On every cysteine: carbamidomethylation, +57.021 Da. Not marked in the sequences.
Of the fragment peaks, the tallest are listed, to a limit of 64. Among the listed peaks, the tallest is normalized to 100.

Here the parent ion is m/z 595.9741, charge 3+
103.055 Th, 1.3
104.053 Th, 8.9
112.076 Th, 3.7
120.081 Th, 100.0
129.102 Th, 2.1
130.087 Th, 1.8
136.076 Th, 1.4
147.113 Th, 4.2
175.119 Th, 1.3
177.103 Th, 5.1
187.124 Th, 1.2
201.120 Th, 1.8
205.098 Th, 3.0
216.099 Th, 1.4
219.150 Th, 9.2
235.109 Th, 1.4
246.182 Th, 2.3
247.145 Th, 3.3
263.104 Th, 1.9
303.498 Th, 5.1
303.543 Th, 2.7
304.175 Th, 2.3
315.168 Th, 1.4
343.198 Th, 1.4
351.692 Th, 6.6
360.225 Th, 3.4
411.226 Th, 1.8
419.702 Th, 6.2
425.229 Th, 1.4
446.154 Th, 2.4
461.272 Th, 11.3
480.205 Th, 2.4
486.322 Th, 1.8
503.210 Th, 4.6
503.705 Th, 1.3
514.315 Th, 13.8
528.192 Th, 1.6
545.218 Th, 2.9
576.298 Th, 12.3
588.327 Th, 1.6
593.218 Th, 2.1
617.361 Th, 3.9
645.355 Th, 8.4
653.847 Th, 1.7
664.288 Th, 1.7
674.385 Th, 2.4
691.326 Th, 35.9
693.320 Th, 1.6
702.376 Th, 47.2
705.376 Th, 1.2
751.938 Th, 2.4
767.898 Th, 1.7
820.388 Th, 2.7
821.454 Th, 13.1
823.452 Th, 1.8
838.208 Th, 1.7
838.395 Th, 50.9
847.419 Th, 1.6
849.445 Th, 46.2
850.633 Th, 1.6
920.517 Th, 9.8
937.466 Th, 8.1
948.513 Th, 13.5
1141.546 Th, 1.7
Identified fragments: 147.113 y1; 246.182 y2; 360.225 y3; 461.272 y4; 576.298 y5; 691.326 y6; 838.395 y7; 419.702 y7²⁺; 937.466 y8; 1141.546 y10; 304.175 b2; 201.120 b3²⁺; 514.315 b4; 645.355 b5; 702.376 b6; 351.692 b6²⁺; 849.445 b7; 425.229 b7²⁺; 948.513 b8; 129.102 y1-H2O; 130.087 y1-NH3; 343.198 y3-NH3; 486.322 a4; 617.361 a5; 674.385 a6; 821.454 a7; 920.517 a8; 177.103 internal GF-CO; 205.098 internal GF; 216.099 internal TN; 219.150 internal FV-CO; 235.109 internal FD-CO; 247.145 internal FV; 263.104 internal FD; 315.168 internal TNV; 446.154 internal DDTN; 104.053 immonium M; 120.081 immonium F
Peptide: RFPLMGFVFDDTNVK
How sure: secure, 99%
Modifications: none
Formula: C83H124N20O22S
Explained intensity: 89%
Backbone bonds with an ion: 13 of 14
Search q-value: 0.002
Protein: Putative aldouronate transport system substrate-binding protein (DFP98_115177, A0A3D9JN80)
Precursor neutral mass: 1784.900 Da
Cleavage: one end was not made by the enzyme
Residues the ladder does not order: R1-F2

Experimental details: In terms of species, the sample is from Cohnella sp. The digesting enzyme was trypsin. Which instrument and fragmentation? Q Exactive HF and HCD.